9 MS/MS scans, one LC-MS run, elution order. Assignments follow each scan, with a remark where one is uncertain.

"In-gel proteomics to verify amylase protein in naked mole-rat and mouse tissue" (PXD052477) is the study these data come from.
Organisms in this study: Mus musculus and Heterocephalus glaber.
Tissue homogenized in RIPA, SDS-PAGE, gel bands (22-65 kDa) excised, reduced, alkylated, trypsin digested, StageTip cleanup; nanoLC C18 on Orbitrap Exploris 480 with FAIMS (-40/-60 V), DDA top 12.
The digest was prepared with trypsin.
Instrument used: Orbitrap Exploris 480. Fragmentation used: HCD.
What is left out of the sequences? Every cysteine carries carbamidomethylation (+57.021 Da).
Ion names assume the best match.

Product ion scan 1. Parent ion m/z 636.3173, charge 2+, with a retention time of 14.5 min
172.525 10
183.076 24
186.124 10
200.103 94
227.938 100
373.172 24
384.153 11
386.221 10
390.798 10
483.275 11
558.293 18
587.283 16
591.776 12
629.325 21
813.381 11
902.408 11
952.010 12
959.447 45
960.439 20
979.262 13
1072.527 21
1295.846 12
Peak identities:
y3: 373.172
y5: 558.293
y6: 629.325
y10: 959.447
y11: 1072.527
b2: 200.103
b2-NH3: 183.076
int. GK: 186.124
Proposed sequence: AQIGGSEAGKPEQ, probability 0.99

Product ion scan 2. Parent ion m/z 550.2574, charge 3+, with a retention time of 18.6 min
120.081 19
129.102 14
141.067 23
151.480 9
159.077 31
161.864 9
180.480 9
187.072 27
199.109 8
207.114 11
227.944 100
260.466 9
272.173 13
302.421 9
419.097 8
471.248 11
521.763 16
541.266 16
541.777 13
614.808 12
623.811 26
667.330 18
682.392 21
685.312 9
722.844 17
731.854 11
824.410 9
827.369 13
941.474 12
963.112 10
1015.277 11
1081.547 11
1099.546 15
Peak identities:
y5: 682.392
y8: 941.474
y8^2: 471.248
y9^2: 521.763
y10: 1099.546
y11^2: 623.811
y12^2: 667.330
y13^2: 731.854
b2: 187.072
y1-H2O: 129.102
y10-H2O: 1081.547
y10-H2O^2: 541.266
y11-H2O^2: 614.808
y13-H2O^2: 722.844
a2: 159.077
imm. F: 120.081
Proposed sequence: GEESFGTGSDHIREK, probability 0.80; alternatively GEESFGTGSDHLREK, probability 0.15
These differ only by I and L, which have the same mass.

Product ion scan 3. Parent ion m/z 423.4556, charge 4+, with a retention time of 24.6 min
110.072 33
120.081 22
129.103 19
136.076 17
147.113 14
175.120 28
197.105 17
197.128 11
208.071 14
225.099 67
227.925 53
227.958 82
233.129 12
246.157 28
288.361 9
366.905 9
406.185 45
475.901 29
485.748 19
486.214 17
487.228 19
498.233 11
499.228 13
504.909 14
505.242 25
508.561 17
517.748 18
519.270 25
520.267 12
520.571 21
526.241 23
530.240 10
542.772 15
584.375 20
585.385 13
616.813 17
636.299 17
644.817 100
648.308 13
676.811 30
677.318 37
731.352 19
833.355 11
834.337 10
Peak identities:
y1: 175.120
y2: 246.157
y3: 406.185
y4: 519.270
y6: 731.352
y8^2: 517.748
y10^2: 648.308
y11^2: 676.811
y13^3: 526.241
y8-CH4SO^2: 485.748
y11-CH4SO^2: 644.817
imm. H: 110.072
imm. F: 120.081
y11^2 isotope: 677.318
Proposed sequence: ISHGFNM(+15.99)RPDLCAR at M+1, probability 0.99

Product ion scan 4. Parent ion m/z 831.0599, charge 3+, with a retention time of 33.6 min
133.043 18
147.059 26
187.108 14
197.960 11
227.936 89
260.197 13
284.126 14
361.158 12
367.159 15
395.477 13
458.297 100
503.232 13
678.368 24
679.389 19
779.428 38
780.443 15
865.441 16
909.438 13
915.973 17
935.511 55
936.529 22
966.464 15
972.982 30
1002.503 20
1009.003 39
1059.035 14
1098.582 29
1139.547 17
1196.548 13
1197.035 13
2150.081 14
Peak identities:
y2: 260.197
y4: 458.297
y7: 779.428
y9: 935.511
y10: 1098.582
y15^2: 865.441
y16^2: 915.973
y17^2: 972.982
y19^2: 1059.035
y21^2: 1196.548
a2: 187.108
imm. C(cam): 133.043
Proposed sequence: VDCTANTNTCNK(+14.02)YGVTGYPTLK, probability 0.35

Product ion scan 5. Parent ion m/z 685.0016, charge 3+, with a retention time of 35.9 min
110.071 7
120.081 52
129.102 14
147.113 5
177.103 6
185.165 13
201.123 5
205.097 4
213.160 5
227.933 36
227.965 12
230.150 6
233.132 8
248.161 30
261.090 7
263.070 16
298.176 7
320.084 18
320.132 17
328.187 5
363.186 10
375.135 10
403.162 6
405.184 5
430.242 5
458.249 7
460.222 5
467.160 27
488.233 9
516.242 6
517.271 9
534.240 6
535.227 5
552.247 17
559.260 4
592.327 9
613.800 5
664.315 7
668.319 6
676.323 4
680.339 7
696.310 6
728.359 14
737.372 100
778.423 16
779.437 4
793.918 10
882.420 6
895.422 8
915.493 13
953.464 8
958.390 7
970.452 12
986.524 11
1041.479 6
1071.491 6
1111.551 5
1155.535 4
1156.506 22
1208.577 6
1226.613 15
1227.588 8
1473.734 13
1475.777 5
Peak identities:
y1: 147.113
y2: 248.161
y3: 363.186
y5: 592.327
y7: 778.423
y8: 915.493
y8^2: 458.249
y9: 986.524
y13: 1473.734
y13^2: 737.372
y14^2: 793.918
y17^2: 953.464
b2: 205.097
b4: 467.160
y1-H2O: 129.102
y2-H2O: 230.150
y12-NH3^2: 680.339
y13-H2O^2: 728.359
b4-CH4SO: 403.162
b5-CH4SO: 516.242
a2: 177.103
int. VT: 201.123
int. PM(+31.99): 261.090
int. DM(+15.99): 263.070
int. PM(+31.99)N: 375.135
int. PM(+31.99)NLAH: 696.310
imm. H: 110.071
imm. F: 120.081
Proposed sequence: FGDM(+15.99)IPM(+31.99)NLAHSVTKDTK, probability 0.85

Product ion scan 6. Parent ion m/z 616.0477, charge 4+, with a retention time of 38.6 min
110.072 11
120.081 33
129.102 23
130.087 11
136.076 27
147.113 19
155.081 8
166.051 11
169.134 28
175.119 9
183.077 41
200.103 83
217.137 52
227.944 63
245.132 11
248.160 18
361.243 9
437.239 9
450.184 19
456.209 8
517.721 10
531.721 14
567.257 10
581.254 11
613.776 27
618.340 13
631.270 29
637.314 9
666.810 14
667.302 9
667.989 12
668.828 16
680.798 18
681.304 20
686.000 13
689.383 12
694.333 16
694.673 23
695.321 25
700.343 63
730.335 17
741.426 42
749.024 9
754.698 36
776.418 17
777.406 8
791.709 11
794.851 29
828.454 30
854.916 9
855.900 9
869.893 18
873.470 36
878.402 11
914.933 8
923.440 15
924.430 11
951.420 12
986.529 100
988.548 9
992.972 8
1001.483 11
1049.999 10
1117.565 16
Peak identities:
y1: 147.113
y2: 248.160
y3: 361.243
y5: 618.340
y6: 689.383
y7: 776.418
y8: 873.470
y8^2: 437.239
y15^2: 854.916
y16^2: 923.440
y18^2: 1001.483
y18^3: 667.989
y19^2: 1049.999
y19^3: 700.343
y20^3: 754.698
b2: 200.103
b11^2: 631.270
b12^2: 680.798
b13^2: 730.335
b14^2: 794.851
y1-H2O: 129.102
y1-NH3: 130.087
y16-NH3^2: 914.933
y18-NH3^2: 992.972
b2-NH3: 183.077
b16-NH3^2: 878.402
int. PG: 155.081
imm. H: 110.072
imm. Y: 136.076
b12^2 isotope: 681.304
Proposed sequence: AQYPGVHINNEVVEPSAEQITK with a calcium ion in place of two protons (+37.947 Da); the site is not settled, probability 0.90

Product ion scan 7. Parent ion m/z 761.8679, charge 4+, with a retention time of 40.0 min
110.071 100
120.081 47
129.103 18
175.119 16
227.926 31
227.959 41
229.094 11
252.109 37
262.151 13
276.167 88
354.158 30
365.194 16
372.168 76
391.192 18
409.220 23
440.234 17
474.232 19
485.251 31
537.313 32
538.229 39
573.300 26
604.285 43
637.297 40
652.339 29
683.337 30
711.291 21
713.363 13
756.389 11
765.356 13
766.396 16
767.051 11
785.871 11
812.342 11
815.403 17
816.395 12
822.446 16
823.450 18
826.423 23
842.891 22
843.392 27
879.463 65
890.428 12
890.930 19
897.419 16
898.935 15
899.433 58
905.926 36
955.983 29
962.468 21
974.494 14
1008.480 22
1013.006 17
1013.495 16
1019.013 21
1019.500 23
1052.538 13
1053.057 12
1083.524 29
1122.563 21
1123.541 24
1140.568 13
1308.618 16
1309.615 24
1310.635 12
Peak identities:
y1: 175.119
y2: 276.167
y3: 391.192
y4: 538.229
y5: 637.297
y6: 765.356
y14^3: 573.300
y17^2: 1052.538
b2: 252.109
b3: 365.194
b6: 711.291
b7: 812.342
b15^2: 905.926
b15^3: 604.285
b16^2: 962.468
b17^2: 1019.013
b18^2: 1083.524
y4-CH4SO: 474.232
y7-CH4SO: 815.403
b15-NH3^2: 897.419
imm. H: 110.071
Proposed sequence: HNLCGQ(+0.98)TEEEKIRVDILENQVM(+15.99)DTR, probability 0.95

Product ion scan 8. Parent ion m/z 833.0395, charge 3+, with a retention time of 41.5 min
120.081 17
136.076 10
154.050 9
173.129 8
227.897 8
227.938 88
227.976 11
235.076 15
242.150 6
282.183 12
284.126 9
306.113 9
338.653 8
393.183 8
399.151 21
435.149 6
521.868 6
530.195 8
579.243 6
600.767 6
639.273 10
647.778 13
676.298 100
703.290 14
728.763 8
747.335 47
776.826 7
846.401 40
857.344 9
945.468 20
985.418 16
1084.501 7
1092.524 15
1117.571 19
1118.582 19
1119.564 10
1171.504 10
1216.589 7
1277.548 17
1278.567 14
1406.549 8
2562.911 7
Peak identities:
y3: 393.183
y5: 579.243
y6: 676.298
y6^2: 338.653
y7: 747.335
y8: 846.401
y9: 945.468
y10: 1092.524
b2: 235.076
b3: 306.113
b4: 435.149
b8: 857.344
b9: 985.418
b12^2: 703.290
b13^2: 776.826
int. LQ: 242.150
int. PGE: 284.126
int. PGED: 399.151
int. PGEDM: 530.195
imm. F: 120.081
imm. Y: 136.076
Proposed sequence: SM(+15.99)AEN(+0.98)GHLQYEQFVVAPGEDMK, probability 0.90

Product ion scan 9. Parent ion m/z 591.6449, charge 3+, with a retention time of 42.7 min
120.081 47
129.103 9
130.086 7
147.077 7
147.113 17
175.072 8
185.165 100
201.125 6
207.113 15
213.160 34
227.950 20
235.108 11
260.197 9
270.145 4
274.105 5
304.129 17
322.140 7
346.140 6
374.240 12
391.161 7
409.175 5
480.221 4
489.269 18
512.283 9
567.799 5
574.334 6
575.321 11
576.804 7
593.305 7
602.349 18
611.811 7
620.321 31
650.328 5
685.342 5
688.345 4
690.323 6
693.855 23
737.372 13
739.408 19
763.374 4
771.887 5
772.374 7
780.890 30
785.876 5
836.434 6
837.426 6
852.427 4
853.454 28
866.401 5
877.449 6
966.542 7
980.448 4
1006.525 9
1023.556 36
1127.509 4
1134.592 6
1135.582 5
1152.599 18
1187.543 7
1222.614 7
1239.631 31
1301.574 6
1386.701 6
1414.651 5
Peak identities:
y1: 147.113
y2: 260.197
y3: 374.240
y4: 489.269
y5: 602.349
y6: 739.408
y7: 853.454
y8: 966.542
y9: 1023.556
y9^2: 512.283
y10: 1152.599
y10^2: 576.804
y11: 1239.631
y11^2: 620.321
y12: 1386.701
y12^2: 693.855
y13^2: 737.372
y14^2: 780.890
y15^2: 837.426
b2: 213.160
y1-H2O: 129.103
y1-NH3: 130.086
y7-NH3: 836.434
y9-NH3: 1006.525
y10-H2O: 1134.592
y10-NH3: 1135.582
y10-H2O^2: 567.799
y11-NH3: 1222.614
y11-NH3^2: 611.811
y12-NH3^2: 685.342
y14-H2O^2: 771.887
y14-NH3^2: 772.374
a2: 185.165
int. SS-CO: 147.077
int. SS: 175.072
int. LS: 201.125
int. SF-CO: 207.113
int. SF: 235.108
int. SEG: 274.105
int. SSF-H2O: 304.129
int. SSF: 322.140
int. SSFS: 409.175
int. NHLD: 480.221
imm. F: 120.081
Proposed sequence: VLSSFSEGLNHLDNLK, probability 0.75